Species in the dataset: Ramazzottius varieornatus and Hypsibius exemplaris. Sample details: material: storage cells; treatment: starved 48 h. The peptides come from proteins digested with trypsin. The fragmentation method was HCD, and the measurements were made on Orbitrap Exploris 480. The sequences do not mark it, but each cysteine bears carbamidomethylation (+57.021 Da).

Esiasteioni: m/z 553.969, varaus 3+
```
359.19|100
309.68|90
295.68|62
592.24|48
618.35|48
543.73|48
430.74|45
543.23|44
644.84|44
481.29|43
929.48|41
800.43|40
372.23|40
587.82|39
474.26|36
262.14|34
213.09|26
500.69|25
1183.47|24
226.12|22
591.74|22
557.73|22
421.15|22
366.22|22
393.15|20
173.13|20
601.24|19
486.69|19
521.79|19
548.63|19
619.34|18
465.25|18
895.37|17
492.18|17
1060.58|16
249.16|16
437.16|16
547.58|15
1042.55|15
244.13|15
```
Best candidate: NRPIHLESLNNPQK
Assignment confidence: firm
Other candidates: none
Formula: C71H118N24O22
Monoisotopic mass: 1658.8853 Da
Intensity explained: 46%
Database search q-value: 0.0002
From protein: Vitellogenin (RvY_01318-1, A0A1D1UN12)
Location: 256-269
Organism: Ramazzottius varieornatus
Measured neutral mass: 1658.885 Da
Assigned peaks:
ion	m/z
b5^2	309.68
b5	618.35
b7^2	430.74
b11^2	644.84
b4	481.29
y8	929.48
y7	800.43
y3	372.23
b10^2	587.82
b8^2	474.26
int(PQ)	226.12
b6^2	366.22
b9-H2O^2	521.79
b8-H2O^2	465.25
b9	1060.58
y9	1042.55